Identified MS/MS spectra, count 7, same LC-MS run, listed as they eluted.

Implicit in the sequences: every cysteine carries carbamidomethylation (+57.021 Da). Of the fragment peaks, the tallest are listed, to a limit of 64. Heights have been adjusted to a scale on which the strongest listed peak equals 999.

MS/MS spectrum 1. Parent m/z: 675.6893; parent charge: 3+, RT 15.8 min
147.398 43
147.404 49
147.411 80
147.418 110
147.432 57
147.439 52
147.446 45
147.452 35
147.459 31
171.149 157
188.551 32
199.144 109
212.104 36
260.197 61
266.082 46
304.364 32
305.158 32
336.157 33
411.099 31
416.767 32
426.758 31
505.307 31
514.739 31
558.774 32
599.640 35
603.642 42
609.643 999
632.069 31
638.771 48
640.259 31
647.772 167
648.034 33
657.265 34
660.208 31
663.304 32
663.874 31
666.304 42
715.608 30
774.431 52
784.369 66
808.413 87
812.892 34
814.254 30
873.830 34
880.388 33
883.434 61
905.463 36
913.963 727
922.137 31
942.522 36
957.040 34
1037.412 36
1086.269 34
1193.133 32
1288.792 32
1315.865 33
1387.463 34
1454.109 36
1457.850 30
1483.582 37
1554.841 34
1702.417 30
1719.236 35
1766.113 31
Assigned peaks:
260.197	y_2
774.431	y_7
942.522	y_9
808.413	y_16(2+)
913.963	y_18(2+)
609.643	y_18(3+)
199.144	b_2
883.434	b_18(2+)
171.149	a_2
Likeliest peptide: VVPNPHHSGSAPAPSSKDLK, strong, 90%
Precursor mass error: +1.1 ppm
Neutral mass: 2024.046 Da

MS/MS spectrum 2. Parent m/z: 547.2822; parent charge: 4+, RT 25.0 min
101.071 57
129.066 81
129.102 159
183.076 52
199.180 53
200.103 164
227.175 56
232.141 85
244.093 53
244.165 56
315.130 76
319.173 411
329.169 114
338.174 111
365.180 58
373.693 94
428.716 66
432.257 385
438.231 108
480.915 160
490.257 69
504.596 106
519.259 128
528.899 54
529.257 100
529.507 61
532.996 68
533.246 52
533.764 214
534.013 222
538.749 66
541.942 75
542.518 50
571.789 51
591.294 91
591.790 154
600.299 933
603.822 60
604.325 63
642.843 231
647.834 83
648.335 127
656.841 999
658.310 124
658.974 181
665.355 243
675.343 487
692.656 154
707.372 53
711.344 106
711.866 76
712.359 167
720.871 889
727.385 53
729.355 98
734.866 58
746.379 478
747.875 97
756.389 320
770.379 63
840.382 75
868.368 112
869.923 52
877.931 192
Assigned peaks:
232.141	y_2
319.173	y_3
432.257	y_4
675.343	y_6
338.174	y_6(2+)
746.379	y_7
373.693	y_7(2+)
571.789	b_10(2+)
600.299	b_11(2+)
656.841	b_12(2+)
438.231	b_12(3+)
720.871	b_13(2+)
480.915	b_13(3+)
756.389	b_14(2+)
504.596	b_14(3+)
877.931	b_16(2+)
658.310	y_6-NH3
329.169	y_6-H2O(2+)
729.355	y_7-NH3
365.180	y_7-NH3(2+)
428.716	y_8-H2O(2+)
591.294	b_11-H2O(2+)
591.790	b_11-NH3(2+)
647.834	b_12-H2O(2+)
711.866	b_13-H2O(2+)
712.359	b_13-NH3(2+)
747.875	b_14-NH3(2+)
200.103	QA internal
244.093	EN internal
315.130	AQD internal
101.071	imm. Q
648.335	b_12-H2O(2+) iso1
Likeliest peptide: KSEKPLENDTGLQAQDISGR, strong, 90%
Precursor mass error: +1.0 ppm
Neutral mass: 2185.100 Da

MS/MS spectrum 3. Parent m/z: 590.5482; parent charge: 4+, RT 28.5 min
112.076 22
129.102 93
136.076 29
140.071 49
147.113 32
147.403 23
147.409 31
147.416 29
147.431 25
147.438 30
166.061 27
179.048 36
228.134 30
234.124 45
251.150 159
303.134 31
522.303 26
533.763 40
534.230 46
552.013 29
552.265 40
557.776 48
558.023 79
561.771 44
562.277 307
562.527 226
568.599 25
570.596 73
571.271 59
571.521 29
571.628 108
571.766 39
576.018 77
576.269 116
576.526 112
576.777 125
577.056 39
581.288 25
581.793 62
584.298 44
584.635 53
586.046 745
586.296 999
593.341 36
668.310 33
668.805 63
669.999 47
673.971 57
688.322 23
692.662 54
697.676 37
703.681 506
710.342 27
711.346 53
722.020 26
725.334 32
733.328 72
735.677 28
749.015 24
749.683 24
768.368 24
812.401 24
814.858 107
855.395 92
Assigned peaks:
593.341	y_5
725.334	y_12(2+)
855.395	y_14(2+)
570.596	y_14(3+)
669.999	y_17(3+)
703.681	y_18(3+)
562.277	y_19(4+)
251.150	b_2
522.303	b_5
586.296	b_10(2+)
711.346	b_12(2+)
586.046	precursor-H2O(4+)
136.076	imm. Y
562.527	y_19(4+) iso1
Likeliest peptide: IHTGIKPYTCSYCGKAFTVR, strong, 90%
Precursor mass error: +1.0 ppm
Neutral mass: 2358.164 Da

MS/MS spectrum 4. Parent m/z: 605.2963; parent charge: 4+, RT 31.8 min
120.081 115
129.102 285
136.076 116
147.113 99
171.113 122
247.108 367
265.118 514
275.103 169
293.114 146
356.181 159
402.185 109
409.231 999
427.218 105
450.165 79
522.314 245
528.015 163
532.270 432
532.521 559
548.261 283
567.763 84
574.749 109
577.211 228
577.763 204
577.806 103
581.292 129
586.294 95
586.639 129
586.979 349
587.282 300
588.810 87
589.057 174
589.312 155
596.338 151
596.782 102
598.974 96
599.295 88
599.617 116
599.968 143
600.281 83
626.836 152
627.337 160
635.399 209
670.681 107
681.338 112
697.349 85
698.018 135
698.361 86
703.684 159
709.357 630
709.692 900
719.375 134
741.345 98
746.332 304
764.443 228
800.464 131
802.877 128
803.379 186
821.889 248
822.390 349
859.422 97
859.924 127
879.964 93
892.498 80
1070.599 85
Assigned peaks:
409.231	y_3
522.314	y_4
635.399	y_5
764.443	y_6
892.498	y_7
626.836	y_11(2+)
719.375	y_13(2+)
709.357	y_18(3+)
532.270	y_18(4+)
293.114	b_2
275.103	b_2-H2O
574.749	b_9-H2O(2+)
265.118	a_2
120.081	imm. F
136.076	imm. Y
532.521	y_18(4+) iso1
627.337	y_11(2+) iso1
709.692	y_18(3+) iso1
Likeliest peptide: EYPCRFQNASATTQEIIPHR, strong, 90%
Precursor mass error: +0.6 ppm
Neutral mass: 2417.156 Da

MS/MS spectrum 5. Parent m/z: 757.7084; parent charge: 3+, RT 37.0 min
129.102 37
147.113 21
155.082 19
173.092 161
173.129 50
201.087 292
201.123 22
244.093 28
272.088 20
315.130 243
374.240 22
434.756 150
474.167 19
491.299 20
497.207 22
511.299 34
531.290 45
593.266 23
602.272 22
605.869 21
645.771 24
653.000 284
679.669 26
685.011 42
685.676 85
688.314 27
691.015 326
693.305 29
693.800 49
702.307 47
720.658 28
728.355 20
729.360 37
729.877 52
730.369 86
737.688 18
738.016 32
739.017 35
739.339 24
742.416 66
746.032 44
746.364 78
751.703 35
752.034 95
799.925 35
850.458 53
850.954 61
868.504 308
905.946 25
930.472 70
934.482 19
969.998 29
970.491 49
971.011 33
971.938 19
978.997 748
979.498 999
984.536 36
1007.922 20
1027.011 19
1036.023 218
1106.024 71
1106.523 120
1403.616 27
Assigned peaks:
147.113	y_1
374.240	y_3
511.299	y_4
868.504	y_7
434.756	y_7(2+)
491.299	y_8(2+)
605.869	y_10(2+)
742.416	y_13(2+)
799.925	y_14(2+)
850.458	y_15(2+)
930.472	y_16(2+)
978.997	y_17(2+)
653.000	y_17(3+)
1036.023	y_18(2+)
691.015	y_18(3+)
201.087	b_2
315.130	b_3
645.771	b_12(2+)
1403.616	b_13
702.307	b_13(2+)
129.102	y_1-H2O
969.998	y_17-H2O(2+)
970.491	y_17-NH3(2+)
1027.011	y_18-H2O(2+)
693.305	b_13-H2O(2+)
693.800	b_13-NH3(2+)
173.092	a_2
751.703	precursor-H2O(3+)
752.034	precursor-NH3(3+)
244.093	EN internal
474.167	PCTD internal
850.954	y_15(2+) iso1
979.498	y_17(2+) iso1
Likeliest peptide: AENPCTDTGDKTLPFLHNIK, very strong, 99%
Precursor mass error: +1.4 ppm
Neutral mass: 2270.103 Da

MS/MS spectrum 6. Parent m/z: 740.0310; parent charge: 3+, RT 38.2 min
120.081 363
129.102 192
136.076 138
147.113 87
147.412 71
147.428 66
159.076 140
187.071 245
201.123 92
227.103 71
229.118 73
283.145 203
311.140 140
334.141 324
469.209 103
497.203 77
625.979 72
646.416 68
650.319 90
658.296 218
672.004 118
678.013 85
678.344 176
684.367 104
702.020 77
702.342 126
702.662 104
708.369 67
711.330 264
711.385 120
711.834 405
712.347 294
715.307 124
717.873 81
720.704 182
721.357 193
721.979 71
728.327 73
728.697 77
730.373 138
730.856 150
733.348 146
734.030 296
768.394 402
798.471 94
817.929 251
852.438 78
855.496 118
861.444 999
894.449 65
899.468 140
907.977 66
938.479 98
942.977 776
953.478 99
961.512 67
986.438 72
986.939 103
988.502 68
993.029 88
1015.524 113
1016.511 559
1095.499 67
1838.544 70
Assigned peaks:
147.113	y_1
646.416	y_6
717.873	y_13(2+)
768.394	y_14(2+)
817.929	y_15(2+)
861.444	y_16(2+)
942.977	y_17(2+)
1016.511	y_18(2+)
678.013	y_18(3+)
187.071	b_2
334.141	b_3
497.203	b_4
129.102	y_1-H2O
201.123	y_2-NH3
852.438	y_16-H2O(2+)
159.076	a_2
469.209	a_4
734.030	precursor-H2O(3+)
283.145	FY-CO internal
311.140	FY internal
120.081	imm. F
136.076	imm. Y
678.344	y_18(3+) iso1
Likeliest peptide: GEFYSVTESKEEDALLTTAK, strong, 90%
Precursor mass error: +1.0 ppm
Neutral mass: 2217.071 Da

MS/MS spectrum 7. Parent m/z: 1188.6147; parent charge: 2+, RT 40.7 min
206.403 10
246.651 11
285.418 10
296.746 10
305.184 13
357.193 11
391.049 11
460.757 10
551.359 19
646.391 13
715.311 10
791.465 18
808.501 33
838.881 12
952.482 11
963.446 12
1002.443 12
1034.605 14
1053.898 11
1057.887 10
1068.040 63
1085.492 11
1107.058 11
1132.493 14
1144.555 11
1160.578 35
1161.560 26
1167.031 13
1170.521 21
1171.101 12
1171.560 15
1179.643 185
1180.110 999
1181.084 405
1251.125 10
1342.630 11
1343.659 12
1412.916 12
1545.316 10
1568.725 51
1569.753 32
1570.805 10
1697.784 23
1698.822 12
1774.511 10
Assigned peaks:
305.184	y_3
646.391	y_6
1342.630	y_12
1568.725	y_14
1697.784	y_15
1068.040	y_19(2+)
551.359	b_5
808.501	b_7
1034.605	b_9
791.465	b_7-NH3
1107.058	b_20-NH3(2+)
1180.110	precursor-NH3(2+)
Likeliest peptide: QLPVLKEPEPEEPEDVLESAK, strong, 90%
Precursor mass error: +1.7 ppm
Neutral mass: 2375.215 Da

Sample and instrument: Experimental condition: run type: standard. Fragmented using HCD. The peptides are synthetic standards.